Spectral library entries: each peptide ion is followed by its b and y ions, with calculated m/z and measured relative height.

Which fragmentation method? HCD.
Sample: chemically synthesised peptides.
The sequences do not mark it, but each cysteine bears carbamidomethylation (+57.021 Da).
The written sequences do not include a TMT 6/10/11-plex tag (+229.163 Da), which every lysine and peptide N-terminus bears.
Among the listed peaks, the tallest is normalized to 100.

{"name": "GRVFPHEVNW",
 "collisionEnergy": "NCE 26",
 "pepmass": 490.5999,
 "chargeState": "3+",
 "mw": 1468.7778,
 "mz_values": [205.097, 319.140, 345.218, 462.274, 526.796, 576.330, 633.351, 689.430],
 "intensity_values": [14, 10, 2, 20, 71, 50, 100, 2],
 "ion": ["y1", "y2", "b4^2+", "b6^2+", "b7^2+", "b8^2+", "b9^2+", "b4"]}

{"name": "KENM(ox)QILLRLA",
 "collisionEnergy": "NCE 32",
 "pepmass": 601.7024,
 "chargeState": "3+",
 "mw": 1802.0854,
 "mz_values": [203.139, 294.218, 358.739, 359.240, 415.760, 472.324, 489.278, 553.307, 585.408, 609.849, 666.391, 698.492, 722.934, 826.551, 973.586, 1087.629],
 "intensity_values": [32, 35, 100, 38, 83, 22, 32, 80, 83, 92, 77, 50, 27, 40, 12, 8],
 "ion": ["y2", "b1^2+", "b2^2+", "y3", "b3^2+", "y4", "b4^2+", "b5^2+", "y5", "b6^2+", "b7^2+", "y6", "b8^2+", "y7", "y8", "y9"]}

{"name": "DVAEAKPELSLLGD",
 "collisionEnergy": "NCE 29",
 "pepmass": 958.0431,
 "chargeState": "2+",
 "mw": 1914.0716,
 "mz_values": [345.197, 444.266, 515.303, 644.345, 649.871, 706.414, 715.382, 749.930, 806.472, 843.446, 863.014, 891.524, 1072.640, 1200.704, 1271.741, 1471.821],
 "intensity_values": [9, 7, 5, 10, 17, 21, 6, 28, 64, 18, 100, 34, 18, 5, 5, 5],
 "ion": ["b1", "b2", "b3", "b4", "b8^2+", "b9^2+", "b5", "b10^2+", "b11^2+", "y8", "b12^2+", "b13^2+", "b6", "y9", "y10", "y12"]}

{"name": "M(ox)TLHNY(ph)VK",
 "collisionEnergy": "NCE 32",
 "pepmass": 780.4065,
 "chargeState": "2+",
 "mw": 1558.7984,
 "mz_values": [376.276, 377.206, 475.344, 478.253, 485.241, 541.784, 543.238, 591.337, 718.374, 728.396, 832.417, 842.439, 969.476, 1082.560, 1085.469, 1183.607],
 "intensity_values": [100, 34, 29, 27, 14, 6, 4, 37, 25, 23, 46, 6, 46, 16, 5, 15],
 "ion": ["y1", "b1", "y2", "b2", "y5^2+", "y6^2+", "b6^2+", "b3", "y3", "b4", "y4", "b5", "y5", "y6", "b6", "y7"]}

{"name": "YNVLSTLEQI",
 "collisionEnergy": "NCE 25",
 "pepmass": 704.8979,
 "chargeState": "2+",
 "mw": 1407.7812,
 "mz_values": [260.160, 389.203, 502.287, 606.345, 719.429, 806.461, 907.509, 1020.593, 1149.635],
 "intensity_values": [50, 21, 77, 24, 74, 38, 74, 76, 100],
 "ion": ["y2", "y3", "y4", "b3", "b4", "b5", "b6", "b7", "b8"]}

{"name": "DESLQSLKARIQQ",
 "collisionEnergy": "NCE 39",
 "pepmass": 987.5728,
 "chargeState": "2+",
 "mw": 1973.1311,
 "mz_values": [147.076, 275.135, 345.197, 474.240, 486.811, 544.320, 561.272, 586.869, 615.357, 650.899, 674.356, 680.398, 715.916, 750.957, 793.967, 802.414, 815.478, 850.509, 889.446, 914.538, 972.615, 1002.531, 1085.699, 1172.731, 1300.790, 1359.788, 1413.874, 1430.826, 1500.906, 1629.948],
 "intensity_values": [7, 3, 100, 70, 2, 11, 49, 5, 17, 3, 24, 13, 5, 6, 13, 24, 17, 3, 16, 13, 9, 8, 9, 17, 12, 3, 8, 3, 16, 13],
 "ion": ["y1", "y2", "b1", "b2", "y6^2+", "y4", "b3", "y8^2+", "y5", "y9^2+", "b4", "b8^2+", "b9^2+", "y11^2+", "b10^2+", "b5", "y12^2+", "b11^2+", "b6", "b12^2+", "y6", "b7", "y7", "y8", "y9", "b8", "y10", "b9", "y11", "y12"]}

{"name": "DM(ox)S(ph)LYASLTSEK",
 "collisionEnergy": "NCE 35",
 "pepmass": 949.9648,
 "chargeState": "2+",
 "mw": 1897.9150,
 "mz_values": [345.197, 376.276, 492.233, 505.318, 592.350, 693.398, 806.482, 893.514, 935.378, 964.551, 1127.615, 1240.699],
 "intensity_values": [96, 100, 11, 32, 52, 47, 21, 44, 4, 35, 26, 10],
 "ion": ["b1", "y1", "b2", "y2", "y3", "y4", "y5", "y6", "b5", "y7", "y8", "y9"]}

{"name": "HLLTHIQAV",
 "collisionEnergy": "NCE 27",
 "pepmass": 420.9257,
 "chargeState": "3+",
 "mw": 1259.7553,
 "mz_values": [118.086, 184.118, 189.123, 240.660, 297.202, 317.182, 347.726, 367.229, 416.256, 472.798, 480.313, 536.827, 567.325, 572.345, 593.397, 668.373, 694.445, 781.457, 831.504, 944.588],
 "intensity_values": [25, 4, 18, 3, 2, 2, 2, 30, 100, 49, 12, 70, 1, 28, 6, 3, 18, 2, 7, 1],
 "ion": ["y1", "b1^2+", "y2", "b2^2+", "b3^2+", "y3", "b4^2+", "b1", "b5^2+", "b6^2+", "b2", "b7^2+", "y5", "b8^2+", "b3", "y6", "b4", "y7", "b5", "b6"]}

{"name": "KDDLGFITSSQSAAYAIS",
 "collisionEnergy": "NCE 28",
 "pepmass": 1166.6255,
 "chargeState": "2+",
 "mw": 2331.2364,
 "mz_values": [219.134, 453.234, 587.428, 702.455, 718.414, 761.930, 817.482, 825.959, 869.475, 904.993, 930.566, 940.512, 987.588, 1022.044, 1057.562, 1114.104, 1134.656, 1247.740, 1348.788, 1435.820, 1650.910],
 "intensity_values": [2, 1, 2, 6, 3, 3, 13, 12, 19, 40, 2, 100, 2, 73, 97, 50, 5, 7, 3, 1, 1],
 "ion": ["y2", "y4", "b1", "b2", "b9^2+", "b10^2+", "b3", "b11^2+", "b12^2+", "b13^2+", "b4", "b14^2+", "b5", "b15^2+", "b16^2+", "b17^2+", "b6", "b7", "b8", "b9", "b11"]}

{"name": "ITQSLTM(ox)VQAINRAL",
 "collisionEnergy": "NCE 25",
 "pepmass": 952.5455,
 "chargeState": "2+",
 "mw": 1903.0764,
 "mz_values": [343.254, 359.240, 444.302, 473.283, 572.361, 586.367, 657.404, 659.393, 772.477, 785.463, 851.480, 873.524, 884.531, 886.998, 1020.560, 1031.567, 1119.628, 1132.614, 1245.698, 1247.687, 1332.730, 1431.808, 1561.837],
 "intensity_values": [100, 12, 32, 28, 28, 14, 35, 17, 47, 21, 47, 26, 17, 86, 10, 10, 17, 21, 9, 12, 11, 9, 30],
 "ion": ["b1", "y3", "b2", "y4", "b3", "y5", "y6", "b4", "b5", "y7", "b13^2+", "b6", "y8", "b14^2+", "b7", "y9", "b8", "y10", "y11", "b9", "y12", "b11", "y14"]}

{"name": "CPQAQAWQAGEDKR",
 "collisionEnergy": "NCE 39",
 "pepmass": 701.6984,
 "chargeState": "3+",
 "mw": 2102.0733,
 "mz_values": [175.119, 266.692, 324.206, 390.201, 417.238, 452.756, 487.254, 516.785, 532.377, 609.825, 615.312, 645.344, 647.404, 686.349, 709.373, 744.891, 808.921, 814.408, 833.468, 857.447, 885.445, 904.505, 964.988, 1032.564, 1071.524, 1199.583, 1218.643, 1289.680, 1417.739, 1488.776, 1571.711],
 "intensity_values": [20, 100, 9, 79, 4, 5, 2, 4, 39, 6, 21, 6, 4, 19, 3, 7, 3, 19, 7, 38, 20, 11, 5, 5, 4, 2, 5, 3, 1, 1, 1],
 "ion": ["y1", "y2^2+", "y3^2+", "b1", "y5^2+", "y6^2+", "b2", "y7^2+", "y2", "y8^2+", "b3", "y9^2+", "y3", "b4", "y10^2+", "y11^2+", "y12^2+", "b5", "y5", "y13^2+", "b6", "y6", "b13^2+", "y7", "b7", "b8", "y8", "y9", "y10", "y11", "b12"]}